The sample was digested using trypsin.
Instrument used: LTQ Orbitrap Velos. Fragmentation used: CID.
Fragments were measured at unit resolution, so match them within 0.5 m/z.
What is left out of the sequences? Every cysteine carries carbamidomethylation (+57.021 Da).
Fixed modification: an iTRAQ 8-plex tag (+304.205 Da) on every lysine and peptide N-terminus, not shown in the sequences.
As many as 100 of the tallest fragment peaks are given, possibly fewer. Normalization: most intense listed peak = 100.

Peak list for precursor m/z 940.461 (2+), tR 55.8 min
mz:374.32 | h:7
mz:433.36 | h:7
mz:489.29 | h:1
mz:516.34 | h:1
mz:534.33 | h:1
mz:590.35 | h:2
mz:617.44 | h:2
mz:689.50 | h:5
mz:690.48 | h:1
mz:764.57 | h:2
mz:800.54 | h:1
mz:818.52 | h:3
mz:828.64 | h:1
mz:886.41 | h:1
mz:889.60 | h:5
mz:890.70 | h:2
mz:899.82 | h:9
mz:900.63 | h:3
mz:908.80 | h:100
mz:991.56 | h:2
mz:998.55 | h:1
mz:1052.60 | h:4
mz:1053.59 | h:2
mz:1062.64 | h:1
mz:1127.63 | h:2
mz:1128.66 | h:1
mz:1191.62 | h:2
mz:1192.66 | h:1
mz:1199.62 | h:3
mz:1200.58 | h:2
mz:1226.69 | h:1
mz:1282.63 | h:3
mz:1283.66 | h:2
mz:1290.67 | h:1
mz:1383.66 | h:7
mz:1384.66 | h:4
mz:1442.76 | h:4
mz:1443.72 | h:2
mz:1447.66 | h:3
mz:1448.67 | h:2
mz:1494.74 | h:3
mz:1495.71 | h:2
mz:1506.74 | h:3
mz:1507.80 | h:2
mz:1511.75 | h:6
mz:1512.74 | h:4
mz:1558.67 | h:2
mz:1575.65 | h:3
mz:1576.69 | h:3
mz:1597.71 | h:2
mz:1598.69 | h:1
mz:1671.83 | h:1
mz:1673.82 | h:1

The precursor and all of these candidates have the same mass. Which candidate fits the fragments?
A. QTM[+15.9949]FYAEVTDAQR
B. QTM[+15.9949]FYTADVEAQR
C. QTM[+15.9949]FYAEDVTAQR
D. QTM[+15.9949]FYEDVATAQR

It's A: QTM[+15.9949]FYAEVTDAQR. The b and y ions that match come to 17 for A, 10 for B, 14 for C and 10 for D.

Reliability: 99%
Fragment matches: 374.32: y3 | 433.36: b1 | 489.29: y4 | 590.35: y5 | 689.50: y6 | 690.48: y6 iso1 | 818.52: y7 | 889.60: y8 | 890.70: y8 iso1 | 991.56: b5 | 1052.60: y9 | 1053.59: y9 iso1 | 1062.64: b6 | 1191.62: b7 | 1192.66: b7 iso1 | 1199.62: y10 | 1200.58: y10 iso1 | 1290.67: b8 | 1447.66: y12 | 1448.67: y12 iso1 | 1506.74: b10 | 1507.80: b10 iso1